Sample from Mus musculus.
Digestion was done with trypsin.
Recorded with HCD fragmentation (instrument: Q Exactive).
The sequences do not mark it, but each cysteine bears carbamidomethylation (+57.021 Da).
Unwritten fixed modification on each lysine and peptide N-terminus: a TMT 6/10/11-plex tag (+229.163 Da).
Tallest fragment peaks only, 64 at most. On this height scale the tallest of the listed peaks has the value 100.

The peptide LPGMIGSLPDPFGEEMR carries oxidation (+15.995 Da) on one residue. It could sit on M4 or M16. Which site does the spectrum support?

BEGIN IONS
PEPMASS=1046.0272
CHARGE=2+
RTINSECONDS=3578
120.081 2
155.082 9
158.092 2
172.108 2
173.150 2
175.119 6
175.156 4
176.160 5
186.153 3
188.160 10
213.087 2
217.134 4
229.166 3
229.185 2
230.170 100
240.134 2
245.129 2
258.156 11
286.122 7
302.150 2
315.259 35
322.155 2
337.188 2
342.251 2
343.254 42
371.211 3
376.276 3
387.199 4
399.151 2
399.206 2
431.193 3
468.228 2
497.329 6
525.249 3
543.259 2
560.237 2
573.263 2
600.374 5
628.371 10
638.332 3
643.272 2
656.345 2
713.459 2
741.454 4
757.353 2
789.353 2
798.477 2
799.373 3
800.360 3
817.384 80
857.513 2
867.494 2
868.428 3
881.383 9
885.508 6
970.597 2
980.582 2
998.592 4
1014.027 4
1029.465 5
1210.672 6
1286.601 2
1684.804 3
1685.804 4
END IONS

LPGMIGSLPDPFGEEM[Oxidation]R, with M16 as the site. The evidence from b4 at 628.371, y7 at 881.383 and b7 at 885.508 fits M16 and not M4.

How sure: 99%
Assigned peaks: F immonium = 120.081; int. PG = 155.082; y1-NH3 = 158.092; y1 = 175.119; int. PD = 213.087; int. PF-CO = 217.134; tag ion = 230.170; int. PF = 245.129; y2-CH4SO = 258.156; int. PGM = 286.122; int. PFG = 302.150; a1 = 315.259; y2 = 322.155; b1 = 343.254; y3-CH4SO = 387.199; int. PGMI = 399.206; int. PFGE = 431.193; b3 = 497.329; int. PGMIGS = 543.259; int. PFGEE = 560.237; y5-CH4SO = 573.263; a4 = 600.374; b4 = 628.371; int. PDPFGE = 643.272; a5 = 713.459; b5 = 741.454; y14-NH3 2+ = 789.353; b6 = 798.477; y7-CH4SO = 817.384; a7 = 857.513; b7-H2O = 867.494; y7 = 881.383; b7 = 885.508; a8 = 970.597; b8-H2O = 980.582; b8 = 998.592; parent-CH4SO 2+ = 1014.027; y9-CH4SO = 1029.465; b10 = 1210.672; y12-CH4SO = 1286.601; y16-CH4SO = 1684.804; y16-CH4SO isotope = 1685.804